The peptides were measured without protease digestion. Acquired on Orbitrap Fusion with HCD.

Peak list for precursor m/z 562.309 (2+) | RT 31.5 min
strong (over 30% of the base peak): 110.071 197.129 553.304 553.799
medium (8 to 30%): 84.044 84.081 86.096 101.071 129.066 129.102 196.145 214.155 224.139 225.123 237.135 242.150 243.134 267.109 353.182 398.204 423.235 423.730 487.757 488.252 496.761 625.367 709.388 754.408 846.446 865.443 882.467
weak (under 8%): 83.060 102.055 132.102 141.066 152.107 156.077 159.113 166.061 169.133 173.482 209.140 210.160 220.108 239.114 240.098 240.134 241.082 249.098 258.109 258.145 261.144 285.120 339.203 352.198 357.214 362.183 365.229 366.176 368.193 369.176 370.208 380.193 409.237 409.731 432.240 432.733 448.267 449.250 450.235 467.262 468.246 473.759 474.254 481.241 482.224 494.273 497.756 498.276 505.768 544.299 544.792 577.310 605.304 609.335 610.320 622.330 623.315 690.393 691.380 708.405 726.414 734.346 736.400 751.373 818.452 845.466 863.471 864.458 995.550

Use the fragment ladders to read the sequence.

The 2+ precursor ion, m/z 562.309, has neutral mass 1122.603 Da.

The y series is read from the C-terminus and starts from water plus a proton (19.018):
y1 132.102: +113.084 = L/I
y2 261.144: +129.042 = E
y3 398.204: +137.060 = H
y5 625.367: +227.163 = a gap that could be K + V
y6 754.408: +129.041 = E
y7 882.467: +128.059 = Q
y8 995.550: +113.083 = L/I
What remains between the final y ion and the whole peptide (MH+)? 128.06 = Q

Here is the b series, read from the N-terminus and starting from a proton (1.007):
b2 242.150: +241.143 = a gap that could be L/I + Q
b3 370.208: +128.058 = Q
b(n) 726.414: +356.206 = a gap, left open
b(n) 863.471: +137.057 = H
End of the b ladder to MH+ - H2O: 242.13 = a gap that could be E + L/I, or K + N

Partial sequence: QLQE[227.163 Da]HEL. I and L are not distinguished.

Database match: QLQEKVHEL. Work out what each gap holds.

The gap of 227.163 is KV, calculated 227.163.
Peptide mass: 1122.603 Da (calculated).

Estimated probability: 0.99
Peak labels: 132.102 (y1), 261.144 (y2), 398.204 (y3), 625.367 (y5), 754.408 (y6), 882.467 (y7), 995.550 (y8), 498.276 (y8(2+)), 242.150 (b2), 370.208 (b3), 726.414 (b6), 863.471 (b7), 432.240 (b7(2+)), 496.761 (b8(2+)), 243.134 (y2-18), 380.193 (y3-18), 240.134 (y4-18(2+)), 736.400 (y6-18), 864.458 (y7-18), 865.443 (y7-17), 432.733 (y7-18(2+)), 224.139 (b2-18), 225.123 (b2-17), 352.198 (b3-18), 353.182 (b3-17), 481.241 (b4-18), 482.224 (b4-17), 609.335 (b5-18), 610.320 (b5-17), 708.405 (b6-18), 709.388 (b6-17), 845.466 (b7-18), 846.446 (b7-17), 423.235 (b7-18(2+)), 423.730 (b7-17(2+)), 487.757 (b8-18(2+)), 488.252 (b8-17(2+)), 101.071 (a1), 214.155 (a2), 553.304 (prec-18(2+)), 553.799 (prec-17(2+)), 209.140 (int(VH-28)), 237.135 (int(VH)), 239.114 (int(HE-28)), 240.098 (int(QE-18)), 249.098 (int(HE-18)), 258.109 (int(QE)), 258.145 (int(EK)), 267.109 (int(HE)), 339.203 (int(EKV-18)), 357.214 (int(EKV)), 365.229 (int(KVH)), 366.176 (int(VHE)), 494.273 (int(EKVH)), 84.044 (immonium E-18), 84.081 (immonium K-17), 86.096 (immonium L/I), 102.055 (immonium E), 110.071 (immonium H)